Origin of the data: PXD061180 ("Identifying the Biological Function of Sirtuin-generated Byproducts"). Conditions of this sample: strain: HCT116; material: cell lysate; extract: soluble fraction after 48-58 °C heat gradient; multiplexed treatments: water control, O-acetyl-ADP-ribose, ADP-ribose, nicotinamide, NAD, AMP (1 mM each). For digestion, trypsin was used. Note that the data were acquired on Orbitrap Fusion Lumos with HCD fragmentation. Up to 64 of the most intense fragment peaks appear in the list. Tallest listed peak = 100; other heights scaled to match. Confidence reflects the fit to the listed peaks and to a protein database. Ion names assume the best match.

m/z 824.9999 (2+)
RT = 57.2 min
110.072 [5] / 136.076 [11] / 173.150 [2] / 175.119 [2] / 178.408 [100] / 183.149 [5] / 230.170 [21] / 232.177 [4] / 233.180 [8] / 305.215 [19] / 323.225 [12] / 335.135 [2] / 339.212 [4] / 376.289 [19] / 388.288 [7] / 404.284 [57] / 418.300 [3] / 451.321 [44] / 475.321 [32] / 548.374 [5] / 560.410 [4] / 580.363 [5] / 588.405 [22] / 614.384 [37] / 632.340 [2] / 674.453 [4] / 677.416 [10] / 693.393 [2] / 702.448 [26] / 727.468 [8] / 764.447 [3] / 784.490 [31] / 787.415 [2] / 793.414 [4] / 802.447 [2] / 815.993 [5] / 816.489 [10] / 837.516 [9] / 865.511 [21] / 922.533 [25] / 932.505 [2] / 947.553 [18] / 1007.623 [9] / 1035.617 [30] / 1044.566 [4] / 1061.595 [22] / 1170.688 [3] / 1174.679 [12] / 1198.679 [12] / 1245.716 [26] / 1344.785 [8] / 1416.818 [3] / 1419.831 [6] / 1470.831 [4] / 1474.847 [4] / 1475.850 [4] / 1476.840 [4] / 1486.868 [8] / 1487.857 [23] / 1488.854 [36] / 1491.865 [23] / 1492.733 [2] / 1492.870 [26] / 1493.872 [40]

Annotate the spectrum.
136.076,imm Y
305.215,whole tag
335.135,internal NYG
376.289,a1
404.284,b1
451.321,y1
475.321,b2
560.410,a3
588.405,b3
614.384,y2
674.453,a4
702.448,b4
727.468,y3
784.490,y4
815.993,precursor-H2O 2+
816.489,precursor-NH3 2+
837.516,a5
865.511,b5
922.533,b6
947.553,y5
1007.623,a7
1035.617,b7
1044.566,y6-NH3
1061.595,y6
1170.688,a8
1174.679,y7
1198.679,b8
1245.716,y8

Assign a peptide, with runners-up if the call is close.
  [TMTpro]-VALNYGIYK[TMTpro] (firm)